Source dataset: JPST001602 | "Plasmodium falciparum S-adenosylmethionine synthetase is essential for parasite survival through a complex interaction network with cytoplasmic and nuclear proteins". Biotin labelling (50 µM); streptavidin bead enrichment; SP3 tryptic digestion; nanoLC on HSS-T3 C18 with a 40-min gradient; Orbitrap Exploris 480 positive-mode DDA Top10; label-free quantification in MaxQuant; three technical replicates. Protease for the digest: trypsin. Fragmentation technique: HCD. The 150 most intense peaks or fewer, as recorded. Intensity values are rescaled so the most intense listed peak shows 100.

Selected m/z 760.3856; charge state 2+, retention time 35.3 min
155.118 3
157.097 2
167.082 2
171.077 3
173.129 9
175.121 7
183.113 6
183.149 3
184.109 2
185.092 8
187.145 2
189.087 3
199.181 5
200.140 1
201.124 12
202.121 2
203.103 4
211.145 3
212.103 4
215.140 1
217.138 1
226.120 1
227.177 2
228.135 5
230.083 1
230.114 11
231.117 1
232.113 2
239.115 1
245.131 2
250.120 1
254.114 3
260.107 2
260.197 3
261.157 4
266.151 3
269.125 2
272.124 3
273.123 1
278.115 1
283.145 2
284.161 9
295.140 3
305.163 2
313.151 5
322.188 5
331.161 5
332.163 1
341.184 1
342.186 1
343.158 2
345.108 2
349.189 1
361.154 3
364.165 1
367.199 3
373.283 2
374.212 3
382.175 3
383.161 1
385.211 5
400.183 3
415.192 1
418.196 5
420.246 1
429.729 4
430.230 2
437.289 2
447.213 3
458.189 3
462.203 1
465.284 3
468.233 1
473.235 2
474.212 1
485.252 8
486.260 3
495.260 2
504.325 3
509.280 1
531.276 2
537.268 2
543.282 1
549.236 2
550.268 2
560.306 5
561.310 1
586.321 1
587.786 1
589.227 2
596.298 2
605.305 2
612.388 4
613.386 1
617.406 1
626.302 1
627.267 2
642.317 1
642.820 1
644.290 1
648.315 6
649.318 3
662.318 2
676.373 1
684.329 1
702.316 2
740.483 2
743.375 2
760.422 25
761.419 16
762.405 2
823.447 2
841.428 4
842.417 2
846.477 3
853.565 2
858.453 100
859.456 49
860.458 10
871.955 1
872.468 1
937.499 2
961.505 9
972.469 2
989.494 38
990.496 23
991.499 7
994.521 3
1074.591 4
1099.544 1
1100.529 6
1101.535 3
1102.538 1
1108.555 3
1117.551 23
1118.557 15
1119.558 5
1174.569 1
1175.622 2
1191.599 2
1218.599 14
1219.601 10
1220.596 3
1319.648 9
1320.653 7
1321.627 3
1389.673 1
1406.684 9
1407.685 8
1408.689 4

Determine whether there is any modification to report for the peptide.
The answer is no.

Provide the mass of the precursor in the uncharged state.
1518.757 Da, which is the difference m/z − 1.00728 multiplied by 2.

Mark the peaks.
- 175.121: y1 +R
- 322.188: y2 +F
- 485.252: y3 +Y
- 648.315: y4 +Y
- 858.453: y6 +PL
- 429.729: y6^2
- 989.494: y7 +M
- 1117.551: y8 +Q
- 1218.599: y9 +T
- 1319.648: y10 +T
- 1406.684: y11 +S
- 201.124: b2 +IS
- 531.276: b5 +TTQ
- 662.318: b6 +M
- 305.163: y2-NH3
- 841.428: y6-NH3
- 972.469: y7-NH3
- 1100.529: y8-NH3
- 183.113: b2-H2O
- 284.161: b3-H2O
- 385.211: b4-H2O
- 173.129: a2
- 171.077: internal ST-H2O
- 183.149: internal PL-CO
- 185.092: internal TT-H2O
- 189.087: internal ST
- 202.121: internal TQ-CO
- 203.103: internal TT
- 211.145: internal PL
- 212.103: internal TQ-H2O
- 230.114: internal TQ
- 232.113: internal QM-CO
- 260.107: internal QM
- 313.151: internal TTQ-H2O
- 331.161: internal TTQ
- 342.186: internal MPL
- 361.154: internal TQM
- 418.196: internal STTQ
- 462.203: internal TTQM
- 537.268: internal PLYY
- 231.117: internal TQ+i
- 332.163: internal TTQ+i
- 430.230: y6^2+i
- 486.260: y3+i
- 649.318: y4+i
- 859.456: y6+i
- 860.458: y6+2i
- 990.496: y7+i
- 991.499: y7+2i
- 1101.535: y8-NH3+i
- 1102.538: y8-NH3+2i
- 1118.557: y8+i
- 1119.558: y8+2i
- 1219.601: y9+i
- 1220.596: y9+2i
- 1320.653: y10+i
- 1407.685: y11+i
- 1408.689: y11+2i

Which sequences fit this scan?
ISTTQMPLYYFR (prob. 0.99)

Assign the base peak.
m/z 858.453 = y6; the last 6 residues (PLYYFR), charge 1+.

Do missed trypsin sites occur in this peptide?
The peptide contains none.

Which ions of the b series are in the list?
b2, b5 and b6.